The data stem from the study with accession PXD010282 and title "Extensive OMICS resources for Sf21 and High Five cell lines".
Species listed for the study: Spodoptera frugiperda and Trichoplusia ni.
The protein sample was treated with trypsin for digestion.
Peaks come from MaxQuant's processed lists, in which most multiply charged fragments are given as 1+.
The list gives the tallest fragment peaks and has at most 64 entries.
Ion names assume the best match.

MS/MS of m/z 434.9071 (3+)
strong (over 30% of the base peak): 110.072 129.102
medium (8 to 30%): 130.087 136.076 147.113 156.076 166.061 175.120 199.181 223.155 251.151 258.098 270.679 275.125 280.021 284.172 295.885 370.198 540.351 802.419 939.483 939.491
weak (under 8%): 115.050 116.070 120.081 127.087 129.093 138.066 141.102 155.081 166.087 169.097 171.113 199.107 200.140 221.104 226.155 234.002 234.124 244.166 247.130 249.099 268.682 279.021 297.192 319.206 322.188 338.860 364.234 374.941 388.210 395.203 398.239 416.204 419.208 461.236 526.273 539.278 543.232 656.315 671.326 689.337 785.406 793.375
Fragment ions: {"imm. H": 110.072, "y1-18": 129.102, "y1-17": 130.087, "imm. Y": 136.076, "y1": 147.113, "a2": 199.181, "internal HH-28": 247.130, "b4^2": 251.151, "internal HH": 275.125, "y2": 284.172, "b3": 364.234, "internal IHH": 388.210, "y3-17": 395.203, "y4": 526.273, "internal YNQH": 543.232, "y5": 689.337, "y6": 802.419, "y7": 939.483}
Candidate: LIHHLYNQHK
Confidence in the match: 0.99
PTMs: none
Mass error: +0.1 ppm
Neutral mass: 1301.699 Da
Stretches of unproven order: L1-H3, N7-Q8